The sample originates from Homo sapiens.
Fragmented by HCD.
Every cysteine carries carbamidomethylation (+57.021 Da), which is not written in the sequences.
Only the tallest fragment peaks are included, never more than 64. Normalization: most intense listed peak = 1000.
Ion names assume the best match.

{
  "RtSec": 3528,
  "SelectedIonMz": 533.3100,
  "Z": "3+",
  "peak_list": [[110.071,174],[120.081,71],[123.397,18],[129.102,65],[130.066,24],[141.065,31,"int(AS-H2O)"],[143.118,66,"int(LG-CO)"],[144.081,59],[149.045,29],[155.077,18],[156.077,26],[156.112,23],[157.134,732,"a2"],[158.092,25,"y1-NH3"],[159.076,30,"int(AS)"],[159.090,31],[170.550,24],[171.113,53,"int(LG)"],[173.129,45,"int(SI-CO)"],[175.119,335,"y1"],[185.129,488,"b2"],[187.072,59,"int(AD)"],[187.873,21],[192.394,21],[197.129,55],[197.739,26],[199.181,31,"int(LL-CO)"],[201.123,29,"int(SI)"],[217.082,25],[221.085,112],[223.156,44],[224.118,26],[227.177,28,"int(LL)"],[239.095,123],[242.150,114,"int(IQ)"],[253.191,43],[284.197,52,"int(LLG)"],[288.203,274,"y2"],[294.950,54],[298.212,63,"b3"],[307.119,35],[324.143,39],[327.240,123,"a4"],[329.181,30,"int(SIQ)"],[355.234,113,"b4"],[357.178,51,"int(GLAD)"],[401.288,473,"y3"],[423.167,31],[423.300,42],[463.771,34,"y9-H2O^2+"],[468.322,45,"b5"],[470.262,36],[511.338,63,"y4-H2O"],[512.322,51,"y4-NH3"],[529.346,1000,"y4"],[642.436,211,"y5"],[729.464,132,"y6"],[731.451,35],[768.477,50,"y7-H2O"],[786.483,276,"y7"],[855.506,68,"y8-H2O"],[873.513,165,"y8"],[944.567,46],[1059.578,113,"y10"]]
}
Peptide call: ALLGLADASGSIQLLR [fairly confident, 90%]
PTMs: none; Monoisotopic mass: 1596.9199 Da; Mass error: -7.3 ppm; Intensity explained: 80%; Species: Homo sapiens